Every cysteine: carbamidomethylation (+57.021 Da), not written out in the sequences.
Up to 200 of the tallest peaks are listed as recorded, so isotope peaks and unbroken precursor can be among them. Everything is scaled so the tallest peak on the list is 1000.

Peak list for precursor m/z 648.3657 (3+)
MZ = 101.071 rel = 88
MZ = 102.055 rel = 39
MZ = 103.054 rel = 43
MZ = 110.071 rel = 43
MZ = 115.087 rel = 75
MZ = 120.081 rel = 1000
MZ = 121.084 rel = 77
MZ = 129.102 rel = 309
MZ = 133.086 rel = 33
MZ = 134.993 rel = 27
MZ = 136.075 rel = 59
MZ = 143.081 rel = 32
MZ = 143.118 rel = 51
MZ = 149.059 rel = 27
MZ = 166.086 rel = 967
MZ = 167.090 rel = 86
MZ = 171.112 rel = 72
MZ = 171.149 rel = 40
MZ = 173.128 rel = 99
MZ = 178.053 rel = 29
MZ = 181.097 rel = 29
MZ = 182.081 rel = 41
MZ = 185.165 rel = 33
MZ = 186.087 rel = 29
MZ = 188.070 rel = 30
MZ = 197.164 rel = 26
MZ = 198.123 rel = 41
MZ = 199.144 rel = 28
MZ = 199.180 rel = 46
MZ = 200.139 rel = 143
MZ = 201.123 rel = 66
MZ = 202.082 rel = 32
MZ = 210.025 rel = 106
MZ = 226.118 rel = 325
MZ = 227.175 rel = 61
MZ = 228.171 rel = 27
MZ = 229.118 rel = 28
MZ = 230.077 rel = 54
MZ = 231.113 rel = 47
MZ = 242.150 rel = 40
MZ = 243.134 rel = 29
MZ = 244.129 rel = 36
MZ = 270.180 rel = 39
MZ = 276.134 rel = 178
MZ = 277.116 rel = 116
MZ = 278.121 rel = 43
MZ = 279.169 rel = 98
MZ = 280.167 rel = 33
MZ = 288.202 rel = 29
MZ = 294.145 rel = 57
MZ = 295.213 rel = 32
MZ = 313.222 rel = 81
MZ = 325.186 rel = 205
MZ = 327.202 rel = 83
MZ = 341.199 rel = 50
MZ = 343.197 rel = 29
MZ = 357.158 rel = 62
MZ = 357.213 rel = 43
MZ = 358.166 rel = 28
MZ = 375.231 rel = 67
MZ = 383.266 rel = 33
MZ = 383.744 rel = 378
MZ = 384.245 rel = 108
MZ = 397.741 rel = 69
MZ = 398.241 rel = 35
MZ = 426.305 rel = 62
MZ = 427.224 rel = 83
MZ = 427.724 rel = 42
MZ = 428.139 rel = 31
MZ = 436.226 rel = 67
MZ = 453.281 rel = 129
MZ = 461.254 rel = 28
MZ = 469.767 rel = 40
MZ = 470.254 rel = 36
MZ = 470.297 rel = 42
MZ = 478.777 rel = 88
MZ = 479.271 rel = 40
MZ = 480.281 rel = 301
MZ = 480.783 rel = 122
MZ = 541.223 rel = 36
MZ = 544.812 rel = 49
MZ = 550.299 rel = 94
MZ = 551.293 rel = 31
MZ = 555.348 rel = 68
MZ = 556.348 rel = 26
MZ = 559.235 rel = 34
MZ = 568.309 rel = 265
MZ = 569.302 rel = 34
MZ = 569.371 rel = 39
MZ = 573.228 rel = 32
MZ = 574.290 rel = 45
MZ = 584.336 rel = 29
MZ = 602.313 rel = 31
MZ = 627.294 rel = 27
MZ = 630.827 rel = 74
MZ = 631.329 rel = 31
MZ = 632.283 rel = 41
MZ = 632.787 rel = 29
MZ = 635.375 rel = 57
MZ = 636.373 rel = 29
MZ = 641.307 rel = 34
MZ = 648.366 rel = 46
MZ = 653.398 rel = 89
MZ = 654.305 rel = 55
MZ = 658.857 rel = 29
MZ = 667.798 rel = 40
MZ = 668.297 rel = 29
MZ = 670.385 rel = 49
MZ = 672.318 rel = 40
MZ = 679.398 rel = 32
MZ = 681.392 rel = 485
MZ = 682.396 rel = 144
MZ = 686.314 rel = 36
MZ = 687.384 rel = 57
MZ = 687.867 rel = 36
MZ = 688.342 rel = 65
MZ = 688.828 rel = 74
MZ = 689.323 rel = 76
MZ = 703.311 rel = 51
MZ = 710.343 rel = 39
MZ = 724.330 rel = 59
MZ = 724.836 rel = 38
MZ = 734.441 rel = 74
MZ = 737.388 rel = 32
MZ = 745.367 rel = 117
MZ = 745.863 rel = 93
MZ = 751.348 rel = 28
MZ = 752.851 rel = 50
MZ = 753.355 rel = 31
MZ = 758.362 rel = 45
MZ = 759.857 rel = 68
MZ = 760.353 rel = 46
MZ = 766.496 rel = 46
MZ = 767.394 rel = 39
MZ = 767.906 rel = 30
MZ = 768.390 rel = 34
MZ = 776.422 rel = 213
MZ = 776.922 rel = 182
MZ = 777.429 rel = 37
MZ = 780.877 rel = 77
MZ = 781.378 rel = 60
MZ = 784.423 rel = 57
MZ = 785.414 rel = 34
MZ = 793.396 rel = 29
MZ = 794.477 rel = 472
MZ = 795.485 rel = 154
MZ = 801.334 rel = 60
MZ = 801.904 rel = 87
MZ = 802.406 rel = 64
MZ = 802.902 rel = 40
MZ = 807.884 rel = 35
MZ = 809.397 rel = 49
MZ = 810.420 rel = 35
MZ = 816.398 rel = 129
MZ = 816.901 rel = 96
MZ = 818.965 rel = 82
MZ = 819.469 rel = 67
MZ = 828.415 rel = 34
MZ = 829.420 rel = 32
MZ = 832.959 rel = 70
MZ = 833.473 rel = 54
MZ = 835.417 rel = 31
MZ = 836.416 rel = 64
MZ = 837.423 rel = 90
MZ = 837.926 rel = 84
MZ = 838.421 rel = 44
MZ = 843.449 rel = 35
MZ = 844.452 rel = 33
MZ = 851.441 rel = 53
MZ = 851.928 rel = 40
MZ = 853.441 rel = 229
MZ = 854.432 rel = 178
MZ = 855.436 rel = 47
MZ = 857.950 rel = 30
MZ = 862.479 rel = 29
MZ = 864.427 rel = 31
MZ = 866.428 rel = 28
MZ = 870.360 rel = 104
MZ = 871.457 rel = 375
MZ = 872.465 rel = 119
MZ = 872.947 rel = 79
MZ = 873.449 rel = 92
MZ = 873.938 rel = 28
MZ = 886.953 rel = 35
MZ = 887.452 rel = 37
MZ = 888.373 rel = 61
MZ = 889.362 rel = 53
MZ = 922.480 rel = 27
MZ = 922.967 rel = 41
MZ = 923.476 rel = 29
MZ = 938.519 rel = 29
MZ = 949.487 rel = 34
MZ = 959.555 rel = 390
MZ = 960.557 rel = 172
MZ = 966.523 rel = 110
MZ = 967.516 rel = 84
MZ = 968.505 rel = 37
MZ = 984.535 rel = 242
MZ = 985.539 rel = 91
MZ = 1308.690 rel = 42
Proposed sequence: AKILEDNSIPQVKDIIF
Conf.: 0.99
Could also be: none close
PTMs: none | Molecular formula: C89H147N21O27 | Calculated monoisotopic mass: 1942.0775 Da | Mass error: -1.2 ppm | Intensity explained: 51% | Bonds covered: 13 of 16 | From protein: Pyruvate dehydrogenase E1 component subunit beta, mitochondrial (PDHB, P11177) | Organism: Homo sapiens | Observed mass: 1942.075 Da
Peak identities:
166.086  y1
279.169  y2
635.375  y5
734.441  y6
959.555  y8
480.281  y8++
200.139  b2
313.222  b3
426.305  b4
555.348  b5
670.385  b6
784.423  b7
871.457  b8
436.226  b8++
984.535  b9
776.422  b14++
832.959  b15++
295.213  b3-H2O
767.394  b7-NH3
853.441  b8-H2O
854.432  b8-NH3
427.224  b8-H2O++
966.523  b9-H2O
767.906  b14-NH3++
648.366  p+++
173.128  internal SI-CO
198.123  internal PQ-CO
199.180  internal IL-CO
201.123  internal SI
202.082  internal NS
226.118  internal PQ
227.175  internal IL
228.171  internal VK
229.118  internal DI
230.077  internal DN
243.134  internal LE
244.129  internal KD
325.186  internal PQV
343.197  internal VKD
357.213  internal KDI
453.281  internal PQVK
470.297  internal KDII
568.309  internal PQVKD
681.392  internal PQVKDI
101.071  imm(Q)
102.055  imm(E)
120.081  imm(F)
121.084  imm(F) isotope
167.090  y1 isotope
427.724  b8-H2O++ isotope
480.783  y8++ isotope
556.348  b5 isotope
636.373  y5 isotope
682.396  internal PQVKDI isotope
776.922  b14++ isotope
777.429  b14++ 2nd isotope
855.436  b8-NH3 isotope
872.465  b8 isotope
960.557  y8 isotope
985.539  b9 isotope
Apparently also in the isolation window: CPVTDLDSIQF [z=2] - y2 294.145, b3 357.158, b5 573.228, b6 686.314, b8 888.373

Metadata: The sample analysed here came from Homo sapiens. Recorded for this sample: material: prefrontal cortex, sarkosyl-insoluble filament extract; clinical group: FTLD-TDP type C; extract: sarkosyl-insoluble, chymotrypsin digest; fraction: 2. Enzyme used for proteolysis: chymotrypsin. The instrument in this experiment was Q Exactive Plus; ions were fragmented by HCD.